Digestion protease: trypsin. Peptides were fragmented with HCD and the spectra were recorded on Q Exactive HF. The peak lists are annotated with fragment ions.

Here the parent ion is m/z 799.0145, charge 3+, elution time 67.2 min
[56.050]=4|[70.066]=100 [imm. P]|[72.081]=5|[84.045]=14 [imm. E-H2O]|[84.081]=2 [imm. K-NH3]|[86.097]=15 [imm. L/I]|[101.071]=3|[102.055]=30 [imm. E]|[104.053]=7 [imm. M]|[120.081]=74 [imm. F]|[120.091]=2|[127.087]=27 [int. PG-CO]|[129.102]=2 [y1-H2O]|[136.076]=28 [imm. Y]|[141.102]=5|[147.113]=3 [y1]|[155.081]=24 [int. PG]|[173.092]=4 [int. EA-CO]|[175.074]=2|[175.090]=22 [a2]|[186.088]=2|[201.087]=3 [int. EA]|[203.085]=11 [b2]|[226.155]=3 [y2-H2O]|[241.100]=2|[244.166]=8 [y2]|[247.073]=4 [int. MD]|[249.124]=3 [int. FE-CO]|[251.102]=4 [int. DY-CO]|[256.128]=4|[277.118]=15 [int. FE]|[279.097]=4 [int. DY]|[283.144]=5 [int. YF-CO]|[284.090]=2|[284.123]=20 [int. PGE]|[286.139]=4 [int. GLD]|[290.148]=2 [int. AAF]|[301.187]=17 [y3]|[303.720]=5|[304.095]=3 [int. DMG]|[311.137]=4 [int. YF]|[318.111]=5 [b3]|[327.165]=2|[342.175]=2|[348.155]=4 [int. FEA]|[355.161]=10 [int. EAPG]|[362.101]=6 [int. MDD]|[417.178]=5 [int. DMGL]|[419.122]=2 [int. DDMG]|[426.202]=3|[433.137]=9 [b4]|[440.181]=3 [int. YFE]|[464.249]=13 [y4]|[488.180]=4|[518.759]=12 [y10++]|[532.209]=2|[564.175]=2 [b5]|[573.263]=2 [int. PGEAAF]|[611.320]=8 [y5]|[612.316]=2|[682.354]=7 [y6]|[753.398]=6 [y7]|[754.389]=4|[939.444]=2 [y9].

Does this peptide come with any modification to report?
None to report.

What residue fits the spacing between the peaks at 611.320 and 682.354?
The residue mass of alanine (A) is 71.037, which matches the gap of 71.034.

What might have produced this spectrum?
AMDDMGLDYFEAPGEAAFYGPK
Probability correct: 0.99

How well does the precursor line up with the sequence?
Error in ppm: +1.3 (calculated m/z 799.0134).